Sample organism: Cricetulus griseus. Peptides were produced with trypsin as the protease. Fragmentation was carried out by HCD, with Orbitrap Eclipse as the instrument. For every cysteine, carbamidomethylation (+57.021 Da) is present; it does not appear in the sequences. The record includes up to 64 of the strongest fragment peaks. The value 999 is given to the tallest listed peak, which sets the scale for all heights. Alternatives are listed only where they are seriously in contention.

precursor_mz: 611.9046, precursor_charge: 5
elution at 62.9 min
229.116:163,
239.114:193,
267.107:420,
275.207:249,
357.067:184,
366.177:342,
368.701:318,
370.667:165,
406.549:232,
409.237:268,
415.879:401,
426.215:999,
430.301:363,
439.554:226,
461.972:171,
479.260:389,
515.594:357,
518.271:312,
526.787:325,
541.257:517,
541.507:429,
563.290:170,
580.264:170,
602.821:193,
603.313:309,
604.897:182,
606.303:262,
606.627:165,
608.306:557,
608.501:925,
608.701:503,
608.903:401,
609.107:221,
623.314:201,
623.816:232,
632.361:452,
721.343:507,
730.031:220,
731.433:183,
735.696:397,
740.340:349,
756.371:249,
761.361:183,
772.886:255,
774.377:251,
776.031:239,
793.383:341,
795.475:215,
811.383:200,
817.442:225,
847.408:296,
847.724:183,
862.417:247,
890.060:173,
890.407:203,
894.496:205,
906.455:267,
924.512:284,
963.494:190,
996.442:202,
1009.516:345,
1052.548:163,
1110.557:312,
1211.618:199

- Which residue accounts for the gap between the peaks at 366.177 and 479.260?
  The difference is 113.083, which corresponds to leucine or isoleucine (L/I), residue mass 113.084.

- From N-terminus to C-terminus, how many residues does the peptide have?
  It has 26 residues.

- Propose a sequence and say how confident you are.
  1) HEVLKEN(+0.98)GVTHAIDYHTTDYVDEIKK: 0.98

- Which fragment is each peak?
  275.207 y2, 632.361 y5, 731.433 y6, 894.496 y7, 1009.516 y8, 1110.557 y9, 1211.618 y10, 606.303 y10 2+, 756.371 y12 2+, 735.696 y19 3+, 267.107 b2, 366.177 b3, 479.260 b4, 368.701 b6 2+, 426.215 b7 2+, 623.314 b11 2+, 415.879 b11 3+, 439.554 b12 3+, 772.886 b14 2+, 515.594 b14 3+, 721.343 b19 3+, 239.114 a2, 608.306 precursor-H2O 5+, 608.501 precursor-NH3 5+, 229.116 internal EV, 608.701 precursor-NH3 5+ isotope, 608.903 precursor-NH3 5+ 2nd isotope, 609.107 precursor-NH3 5+ 3rd isotope, 623.816 b11 2+ isotope

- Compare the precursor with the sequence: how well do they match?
  Calculated m/z 611.9060 implies an error of -2.2 ppm.

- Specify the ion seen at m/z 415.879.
  It is b11 3+ at m/z 415.879: the first 11 residues (HEVLKENGVTH), charge 3+.